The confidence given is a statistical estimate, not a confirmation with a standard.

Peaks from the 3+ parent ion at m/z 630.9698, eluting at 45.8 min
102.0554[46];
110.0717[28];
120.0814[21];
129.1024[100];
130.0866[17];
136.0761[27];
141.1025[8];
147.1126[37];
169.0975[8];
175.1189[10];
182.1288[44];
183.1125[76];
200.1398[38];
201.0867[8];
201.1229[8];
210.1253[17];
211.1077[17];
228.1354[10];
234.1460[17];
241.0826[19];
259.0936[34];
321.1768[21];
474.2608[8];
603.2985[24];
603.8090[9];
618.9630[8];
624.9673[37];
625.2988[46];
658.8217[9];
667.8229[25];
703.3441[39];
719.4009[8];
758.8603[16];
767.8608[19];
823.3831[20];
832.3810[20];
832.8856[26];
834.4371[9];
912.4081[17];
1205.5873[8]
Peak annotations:
129.1024,y1-H2O
625.2988,precursor-NH3+++
102.0554,imm. E
703.3441,y12++
200.1398,a2
624.9673,precursor-H2O+++
147.1126,y1
259.0936,int(EE)
832.8856,y14++ iso1
667.8229,y11++
603.2985,y10++
321.1768,y3
823.3831,y14-H2O++
832.3810,y14++
241.0826,int(EE-H2O)
767.8608,y13++
130.0866,y1-NH3
211.1077,b2-NH3
210.1253,b2-H2O
234.1460,y2
758.8603,y13-H2O++
228.1354,b2
658.8217,y11-H2O++
834.4371,y7
1205.5873,y10
201.0867,int(EA)
719.4009,y6
474.2608,y8++
Candidates:
#1 QVEEAEEEIDRLESSK | secure, 99%
Mods: none
Precursor error: +1.1 ppm
Bonds covered: 11 of 15
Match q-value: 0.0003
Protein: Cingulin-like protein 1 (CGNL1, Q0VF96)
Observed mass: 1889.888 Da
Residues whose order the peaks leave open: Q1-V2, R11-E13

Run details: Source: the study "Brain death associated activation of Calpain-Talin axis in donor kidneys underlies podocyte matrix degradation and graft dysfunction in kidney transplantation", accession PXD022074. The sample material stems from Homo sapiens. The sample: run type: fraction series; material: kidney cortex biopsy, pooled; fraction: gel slice 06. Digestion of the proteins employed trypsin. Recorded on Q Exactive HF.